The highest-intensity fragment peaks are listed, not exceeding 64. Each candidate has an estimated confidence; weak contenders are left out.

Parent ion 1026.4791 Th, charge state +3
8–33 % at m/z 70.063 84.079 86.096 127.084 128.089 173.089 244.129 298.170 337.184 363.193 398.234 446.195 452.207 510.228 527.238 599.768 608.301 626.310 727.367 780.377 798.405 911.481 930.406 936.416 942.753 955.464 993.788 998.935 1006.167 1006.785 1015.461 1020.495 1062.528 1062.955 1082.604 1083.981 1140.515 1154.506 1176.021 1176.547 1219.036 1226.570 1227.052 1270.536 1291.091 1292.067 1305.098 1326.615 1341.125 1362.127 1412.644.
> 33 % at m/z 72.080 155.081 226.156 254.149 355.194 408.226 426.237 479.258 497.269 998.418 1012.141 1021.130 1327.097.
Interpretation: GPVTAAETAIK(carb)SFDIGYDGEDHHIM(ox)SEK (40%)
Neutral mass: 3076.415 Da
Assignments: [(70.063, "imm. P"), (72.080, "imm. V"), (86.096, "imm. L/I"), (127.084, "a2"), (155.081, "b2"), (173.089, "y3-H2O++"), (226.156, "a3"), (244.129, "internal TAA"), (254.149, "b3"), (337.184, "b4-H2O"), (355.194, "b4"), (363.193, "y3"), (408.226, "b5-H2O"), (426.237, "b5"), (479.258, "b6-H2O"), (497.269, "b6"), (510.228, "y4"), (599.768, "y10++"), (608.301, "b7-H2O"), (626.310, "b7"), (727.367, "b8"), (780.377, "b9-H2O"), (798.405, "b9"), (911.481, "b10"), (998.418, "y17++"), (1020.495, "prec-H2O+++"), (1082.604, "b11"), (1083.981, "y18++"), (1140.515, "y19++"), (1176.021, "y20++"), (1219.036, "b23-H2O++"), (1226.570, "y21++"), (1291.091, "y22++"), (1326.615, "y23++"), (1362.127, "y24++"), (1412.644, "y25++")]

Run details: Taxonomy: Haloferax mediterranei ATCC 33500. Recorded for this sample: strain: R-4 (ATCC 33500); material: membrane fraction (detergent micelles); genotype: wild type; treatment: anaerobic with 50 mM nitrate (denitrifying); time: 6 days anaerobic incubation; medium: 20% salt water with 0.5% yeast extract; extract: Triton X-100 solubilised membrane proteins; method: reversed-phase peptide LC, positive ESI QTOF, Auto MS/MS. Cleaved with trypsin. For these spectra the fragmentation method was CID.